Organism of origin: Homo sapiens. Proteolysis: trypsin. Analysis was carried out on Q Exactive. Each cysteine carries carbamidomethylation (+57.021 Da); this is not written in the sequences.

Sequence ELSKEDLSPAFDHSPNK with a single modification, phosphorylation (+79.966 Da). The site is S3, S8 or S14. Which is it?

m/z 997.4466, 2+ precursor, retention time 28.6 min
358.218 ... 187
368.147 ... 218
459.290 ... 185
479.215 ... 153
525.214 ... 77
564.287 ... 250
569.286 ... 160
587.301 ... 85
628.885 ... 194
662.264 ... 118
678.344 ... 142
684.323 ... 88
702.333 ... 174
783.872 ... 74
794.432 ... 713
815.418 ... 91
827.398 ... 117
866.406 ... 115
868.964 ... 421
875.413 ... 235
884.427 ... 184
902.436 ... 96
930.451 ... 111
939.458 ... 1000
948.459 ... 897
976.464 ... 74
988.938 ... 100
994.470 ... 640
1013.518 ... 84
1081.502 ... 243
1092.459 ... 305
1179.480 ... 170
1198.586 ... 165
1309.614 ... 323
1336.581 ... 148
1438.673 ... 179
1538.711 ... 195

The modification is assigned to S14: ELSKEDLSPAFDHS(ph)PNK. The signal assigned to y5 at 662.264, b8 at 902.436 and y9 at 1092.459 is compatible with S14 and not with S8. Fits S14, not S3: b6 at 702.333, y9 at 1092.459 and y10 at 1179.480.

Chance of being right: 99%
Fragment ions: 525.21 is y4 | 662.26 is y5 | 1092.46 is y9 | 1179.48 is y10 | 587.30 is b5 | 702.33 is b6 | 815.42 is b7 | 902.44 is b8 | 564.29 is y5-H3PO4 | 994.47 is y9-H3PO4 | 1081.50 is y10-H3PO4 | 1309.61 is y12-H3PO4 | 1438.67 is y13-H3PO4 | 783.87 is y14-H3PO4++ | 827.40 is y15-H3PO4++ | 569.29 is b5-H2O | 684.32 is b6-H2O | 884.43 is b8-H2O | 1538.71 is b14-H3PO4 | 875.41 is b16-H3PO4++ | 948.46 is prec-H3PO4++ | 988.94 is prec-NH3++